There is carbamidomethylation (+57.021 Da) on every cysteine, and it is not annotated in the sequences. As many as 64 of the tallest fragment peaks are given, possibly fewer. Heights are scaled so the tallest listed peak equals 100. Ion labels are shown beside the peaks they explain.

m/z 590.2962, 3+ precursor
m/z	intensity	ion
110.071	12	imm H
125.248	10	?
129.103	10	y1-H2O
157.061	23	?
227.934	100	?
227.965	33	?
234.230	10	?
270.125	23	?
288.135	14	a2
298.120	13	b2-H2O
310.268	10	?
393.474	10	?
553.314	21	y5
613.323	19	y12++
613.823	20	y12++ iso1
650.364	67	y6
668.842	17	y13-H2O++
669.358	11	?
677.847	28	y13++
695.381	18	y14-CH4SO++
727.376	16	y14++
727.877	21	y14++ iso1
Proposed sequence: EWVESM[+15.9949]GGKVPPATHK (0.90)
Calculated mass: 1767.8614 Da | Precursor error: +3.0 ppm | Bonds covered: 5 of 15 | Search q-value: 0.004 | Measured neutral mass: 1767.867 Da | Order taken from the database: E1-W2, S5-V10, P12-K16

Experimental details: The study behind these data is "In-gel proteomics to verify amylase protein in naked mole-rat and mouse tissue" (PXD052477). The study covers Mus musculus and Heterocephalus glaber. The study asks how naked mole-rat hearts handle glycogen under anoxia and whether amylase protein is present in naked mole-rat and mouse organs. Heart, liver and brain homogenates from both species were separated by SDS-PAGE, and bands in the expected amylase size ranges were excised and analysed by proteomics to verify amylase. Recorded for this sample: extract: in-gel tryptic digest. The protein sample was treated with trypsin for digestion. These are HCD spectra acquired on Orbitrap Exploris 480.